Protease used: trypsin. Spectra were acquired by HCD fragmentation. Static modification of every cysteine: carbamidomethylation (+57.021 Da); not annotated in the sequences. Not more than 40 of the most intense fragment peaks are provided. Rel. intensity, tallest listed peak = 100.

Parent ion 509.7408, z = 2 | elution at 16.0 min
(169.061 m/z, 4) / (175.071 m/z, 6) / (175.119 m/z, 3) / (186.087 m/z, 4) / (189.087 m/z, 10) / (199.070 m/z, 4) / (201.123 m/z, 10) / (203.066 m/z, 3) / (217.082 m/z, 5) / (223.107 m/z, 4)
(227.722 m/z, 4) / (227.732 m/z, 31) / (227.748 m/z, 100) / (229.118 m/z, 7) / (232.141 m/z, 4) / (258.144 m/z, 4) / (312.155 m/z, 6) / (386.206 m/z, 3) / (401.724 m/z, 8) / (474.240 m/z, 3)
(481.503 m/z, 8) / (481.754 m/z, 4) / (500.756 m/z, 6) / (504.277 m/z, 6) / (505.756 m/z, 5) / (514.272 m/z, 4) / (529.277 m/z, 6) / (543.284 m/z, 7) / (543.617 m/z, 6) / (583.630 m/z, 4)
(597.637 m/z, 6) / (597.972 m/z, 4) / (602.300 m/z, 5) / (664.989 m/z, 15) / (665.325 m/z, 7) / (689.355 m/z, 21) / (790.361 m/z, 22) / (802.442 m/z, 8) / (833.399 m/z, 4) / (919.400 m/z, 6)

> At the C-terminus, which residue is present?
Arginine (R).

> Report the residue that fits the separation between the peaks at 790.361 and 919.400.
The gap comes to 129.039. The residue that fits is glutamate (E), residue mass 129.043.

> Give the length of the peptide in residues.
It contains 9 residues.

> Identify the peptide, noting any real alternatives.
VEGMQNQGR (99%)

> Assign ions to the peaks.
175.119 [y1]; 201.123 [a2]; 229.118 [b2]; 232.141 [y2]; 258.144 [a3]; 474.240 [y4]; 602.300 [y5]; 790.361 [y7]; 919.400 [y8]

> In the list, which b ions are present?
b2.